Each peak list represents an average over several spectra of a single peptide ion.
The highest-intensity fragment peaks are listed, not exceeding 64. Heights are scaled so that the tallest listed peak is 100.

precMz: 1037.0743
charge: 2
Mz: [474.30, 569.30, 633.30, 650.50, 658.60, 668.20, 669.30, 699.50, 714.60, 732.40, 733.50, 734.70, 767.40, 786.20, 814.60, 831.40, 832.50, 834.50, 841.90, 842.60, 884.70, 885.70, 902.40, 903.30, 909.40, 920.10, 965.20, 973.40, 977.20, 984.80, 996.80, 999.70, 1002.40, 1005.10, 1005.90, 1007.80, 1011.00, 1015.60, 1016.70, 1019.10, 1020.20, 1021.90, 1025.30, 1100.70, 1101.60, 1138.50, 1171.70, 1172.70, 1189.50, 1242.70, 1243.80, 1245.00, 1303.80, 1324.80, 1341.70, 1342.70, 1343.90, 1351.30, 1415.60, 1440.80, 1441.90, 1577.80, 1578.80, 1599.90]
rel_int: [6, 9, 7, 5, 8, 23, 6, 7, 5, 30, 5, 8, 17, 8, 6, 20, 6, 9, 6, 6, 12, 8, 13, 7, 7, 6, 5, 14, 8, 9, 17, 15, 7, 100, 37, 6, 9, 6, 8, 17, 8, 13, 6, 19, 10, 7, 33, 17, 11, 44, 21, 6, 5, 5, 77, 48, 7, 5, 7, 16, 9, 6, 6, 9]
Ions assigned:
  474.30 y4
  658.60 y6 +AL
  884.70 y8 +LL
  999.70 y9 +D
  1100.70 y10 +T
  1171.70 y11 +A
  1242.70 y12 +A
  1341.70 y13 +V
  1440.80 y14 +V
  1577.80 y15 +H
  920.10 y17²⁺ +NM[+15.9949]
  633.30 b5
  732.40 b6 +V
  831.40 b7 +V
  902.40 b8 +A
  973.40 b9 +A
  1189.50 b11 +TD
  1415.60 b13 +LL
  1599.90 b15 +AL
  569.30 y5-H2O
  1324.80 y13-NH3
  733.50 b6+i
  832.50 b7+i
  885.70 y8+i
  903.30 b8+i
  1101.60 y10+i
  1172.70 y11+i
  1243.80 y12+i
  1342.70 y13+i
  1441.90 y14+i
  1578.80 y15+i
Shortlist:
#1 SFNM[+15.9949]HVVAATDLLALTILK - 0.99
Modified residues: oxidation on M4 | Protein match: Putative glycine dehydrogenase (decarboxylating), mitochondrial (gcv2, Q09785) | Protein positions: 301-319

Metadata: Biological source: Schizosaccharomyces pombe. Fragmentation used: CID. Fragments were measured at unit resolution, so match them within 0.5 m/z.